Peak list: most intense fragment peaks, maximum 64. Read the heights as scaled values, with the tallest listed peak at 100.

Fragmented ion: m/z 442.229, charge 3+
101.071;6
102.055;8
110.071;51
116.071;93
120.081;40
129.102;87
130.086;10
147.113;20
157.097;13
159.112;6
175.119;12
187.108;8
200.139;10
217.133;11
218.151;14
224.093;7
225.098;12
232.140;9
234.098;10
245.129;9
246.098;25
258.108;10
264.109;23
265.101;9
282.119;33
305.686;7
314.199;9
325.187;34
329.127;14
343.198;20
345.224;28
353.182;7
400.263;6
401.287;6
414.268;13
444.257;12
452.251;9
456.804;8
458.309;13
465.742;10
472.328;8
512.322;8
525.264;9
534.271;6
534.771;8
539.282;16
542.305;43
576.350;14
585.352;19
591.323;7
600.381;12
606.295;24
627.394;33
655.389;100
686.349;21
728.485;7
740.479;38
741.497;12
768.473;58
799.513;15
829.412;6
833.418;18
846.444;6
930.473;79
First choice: LGSHPFFSSFAK, 99%
Elemental formula: C64H89N15O16
Theoretical neutral mass: 1323.6612 Da
Protein's organism: Akkermansia muciniphila
Observed mass: 1323.665 Da
Order not fixed by the main ion series: G2-S3, S9-F10
Fragment assignments:
110.071 → H immonium
120.081 → F immonium
129.102 → y1-H2O+
130.086 → y1-NH3+
147.113 → y1+
200.139 → y2-H2O+
218.151 → y2+
264.109 → internal-GSH-H2O
282.119 → internal-GSH
452.251 → y4+
465.742 → y8++
525.264 → y9-H2O++
534.271 → y9++
534.771 → y9++ isotope
539.282 → y5+
606.295 → y11++
686.349 → y6+
833.418 → y7+
930.473 → y8+

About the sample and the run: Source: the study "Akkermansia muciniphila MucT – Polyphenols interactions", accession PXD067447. Taxonomy: Akkermansia muciniphila ATCC BAA-835. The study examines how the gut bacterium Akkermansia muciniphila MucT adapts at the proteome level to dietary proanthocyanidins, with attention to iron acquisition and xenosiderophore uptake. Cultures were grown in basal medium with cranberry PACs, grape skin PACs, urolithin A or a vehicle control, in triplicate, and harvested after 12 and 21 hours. Conditions of this sample: strain: MucT (ATCC BAA-835); material: cells; medium: basal medium; treatment: vehicle control; time: 21 h. Protease for the digest: trypsin. Acquisition details: instrument Orbitrap Exploris 480, fragmentation HCD.